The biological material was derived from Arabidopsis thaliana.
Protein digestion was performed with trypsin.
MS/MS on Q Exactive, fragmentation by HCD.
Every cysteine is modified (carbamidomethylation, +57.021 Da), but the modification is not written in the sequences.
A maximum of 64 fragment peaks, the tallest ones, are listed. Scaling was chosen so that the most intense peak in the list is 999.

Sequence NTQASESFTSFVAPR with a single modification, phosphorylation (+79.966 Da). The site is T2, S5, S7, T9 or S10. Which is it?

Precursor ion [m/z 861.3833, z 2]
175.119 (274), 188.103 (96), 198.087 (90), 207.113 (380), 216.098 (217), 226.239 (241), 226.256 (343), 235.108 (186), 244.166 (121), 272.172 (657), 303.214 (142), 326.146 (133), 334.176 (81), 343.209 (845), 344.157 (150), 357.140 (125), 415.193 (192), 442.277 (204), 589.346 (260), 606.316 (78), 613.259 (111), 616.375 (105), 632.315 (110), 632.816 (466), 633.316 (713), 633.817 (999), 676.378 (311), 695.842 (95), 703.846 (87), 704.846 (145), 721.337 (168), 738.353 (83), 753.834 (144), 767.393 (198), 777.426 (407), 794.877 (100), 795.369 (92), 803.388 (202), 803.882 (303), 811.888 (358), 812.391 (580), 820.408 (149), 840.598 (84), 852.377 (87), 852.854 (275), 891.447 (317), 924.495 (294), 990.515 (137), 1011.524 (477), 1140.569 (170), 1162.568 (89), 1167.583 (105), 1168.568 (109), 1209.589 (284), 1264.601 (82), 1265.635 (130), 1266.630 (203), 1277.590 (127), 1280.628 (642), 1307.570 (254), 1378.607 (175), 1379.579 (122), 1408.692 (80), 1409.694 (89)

Ion evidence (y9 at 1011.524 and y10 at 1140.569) fits S5, not S7. The fragment evidence, b2 at 216.098, b4 at 415.193 and y11 at 1307.570, agrees with S5 but not with T2. When tested against y7 at 777.426, y8 at 924.495 and y9 at 1011.524, the placement at S5 holds and the placement at T9 does not. Localized to S5: NTQAS[Phospho]ESFTSFVAPR.

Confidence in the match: firm, 99%
Assignments: 343.209 y3, 272.172 y2, 1280.628 y12-H3PO4, 812.391 parent-H3PO4^2+, 1011.524 y9, 777.426 y7, 207.113 SF-CO internal, 676.378 y6, 924.495 y8, 1209.589 y11-H3PO4, 175.119 y1, 589.346 y5, 1307.570 y11, 216.098 b2, 442.277 y4, 415.193 b4, 235.108 SF internal, 1378.607 y12, 1140.569 y10, 344.157 b3, 704.846 y13-H3PO4^2+, 753.834 y13^2+, 326.146 b3-H2O, 613.259 b6-H3PO4, 188.103 a2, 198.087 b2-H2O, 1409.694 y13-H3PO4 iso1, 852.377 parent-H2O^2+, 334.176 SFV internal, 1408.692 y13-H3PO4